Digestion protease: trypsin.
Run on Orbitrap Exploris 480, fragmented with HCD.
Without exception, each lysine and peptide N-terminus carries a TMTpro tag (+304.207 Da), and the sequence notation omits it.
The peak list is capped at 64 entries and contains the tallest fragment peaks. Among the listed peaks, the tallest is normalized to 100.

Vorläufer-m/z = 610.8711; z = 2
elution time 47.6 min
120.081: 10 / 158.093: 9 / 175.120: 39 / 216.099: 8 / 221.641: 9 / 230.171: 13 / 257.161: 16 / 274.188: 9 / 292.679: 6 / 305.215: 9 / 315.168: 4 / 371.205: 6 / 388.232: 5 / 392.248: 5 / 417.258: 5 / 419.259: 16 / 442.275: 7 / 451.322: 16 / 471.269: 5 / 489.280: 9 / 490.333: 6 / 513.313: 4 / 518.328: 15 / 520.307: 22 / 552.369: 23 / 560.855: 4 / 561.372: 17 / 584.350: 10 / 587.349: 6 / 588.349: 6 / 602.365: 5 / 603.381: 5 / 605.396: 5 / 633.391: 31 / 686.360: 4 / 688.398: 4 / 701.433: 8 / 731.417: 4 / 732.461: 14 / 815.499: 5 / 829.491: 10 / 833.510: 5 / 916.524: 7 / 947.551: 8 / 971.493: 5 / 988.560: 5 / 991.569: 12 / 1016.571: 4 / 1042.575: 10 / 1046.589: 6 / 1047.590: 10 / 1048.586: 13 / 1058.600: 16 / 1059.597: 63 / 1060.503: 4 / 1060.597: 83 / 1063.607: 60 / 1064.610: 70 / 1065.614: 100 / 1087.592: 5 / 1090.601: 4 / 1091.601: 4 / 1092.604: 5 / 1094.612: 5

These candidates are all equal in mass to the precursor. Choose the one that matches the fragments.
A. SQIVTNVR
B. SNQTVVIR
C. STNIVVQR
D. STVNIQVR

SQIVTNVR, choice A.

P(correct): 99%
Marked peaks:
| m/z | ion |
|---|---|
| 158.093 | y1-NH3 |
| 175.120 | y1 |
| 257.161 | y2-NH3 |
| 274.188 | y2 |
| 305.215 | tag ion |
| 315.168 | VTN internal |
| 371.205 | y3-NH3 |
| 388.232 | y3 |
| 392.248 | b1 |
| 471.269 | y4-H2O |
| 489.280 | y4 |
| 520.307 | b2 |
| 588.349 | y5 |
| 605.396 | a3 |
| 633.391 | b3 |
| 701.433 | y6 |
| 732.461 | b4 |
| 815.499 | b5-H2O |
| 829.491 | y7 |
| 833.510 | b5 |
| 947.551 | b6 |